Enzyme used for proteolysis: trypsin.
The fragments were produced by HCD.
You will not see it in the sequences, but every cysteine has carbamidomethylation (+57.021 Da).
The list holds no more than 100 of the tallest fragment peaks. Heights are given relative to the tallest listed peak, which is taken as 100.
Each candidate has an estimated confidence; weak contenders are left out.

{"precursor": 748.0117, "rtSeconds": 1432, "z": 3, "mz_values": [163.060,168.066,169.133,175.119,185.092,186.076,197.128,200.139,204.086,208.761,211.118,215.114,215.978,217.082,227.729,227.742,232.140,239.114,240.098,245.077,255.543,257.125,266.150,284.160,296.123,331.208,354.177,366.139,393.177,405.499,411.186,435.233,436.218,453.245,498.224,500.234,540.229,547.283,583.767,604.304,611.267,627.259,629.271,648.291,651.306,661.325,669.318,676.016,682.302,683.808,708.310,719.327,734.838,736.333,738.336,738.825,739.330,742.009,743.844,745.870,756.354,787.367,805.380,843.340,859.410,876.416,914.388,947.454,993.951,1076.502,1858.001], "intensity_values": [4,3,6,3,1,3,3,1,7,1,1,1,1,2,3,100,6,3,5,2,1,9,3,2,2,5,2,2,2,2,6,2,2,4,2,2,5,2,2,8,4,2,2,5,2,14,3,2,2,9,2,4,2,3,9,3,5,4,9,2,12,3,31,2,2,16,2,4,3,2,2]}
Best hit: QQPVSESPPTDEAAGSGGSEVGR
Estimated confidence: firm
Modified residues: none | Molecular formula: C90H144N28O39 | Precursor error: -0.6 ppm | Matched intensity: 52% | Bond coverage: 15 of 22 | Measured neutral mass: 2241.013 Da
Fragment assignments:
| m/z | ion |
|---|---|
| 805.380 | y9 |
| 876.416 | y10 |
| 661.325 | y7 |
| 756.354 | b7 |
| 257.125 | b2 |
| 743.844 | y16++ |
| 738.336 | b7-H2O |
| 604.304 | y6 |
| 411.186 | internal ESPP |
| 169.133 | internal PV-CO |
| 232.140 | y2 |
| 240.098 | b2-NH3 |
| 540.229 | internal PPTDE |
| 331.208 | y3 |
| 739.330 | b7-NH3 |
| 453.245 | b4 |
| 742.009 | prec-H2O+++ |
| 947.454 | y11 |
| 611.267 | internal PPTDEA |
| 669.318 | b6 |
| 197.128 | internal PV |
| 239.114 | b2-H2O |
| 175.119 | y1 |
| 266.150 | internal PVS-H2O |
| 651.306 | b6-H2O |
| 734.838 | y16-H2O++ |
| 284.160 | internal PVS |
| 1076.502 | y12 |
| 500.234 | internal PVSES |
| 245.077 | internal DE |
| 436.218 | b4-NH3 |
| 547.283 | y5 |
| 217.082 | internal SE |
| 354.177 | b3 |
| 435.233 | b4-H2O |
| 215.114 | y2-NH3 |
| 185.092 | internal SP |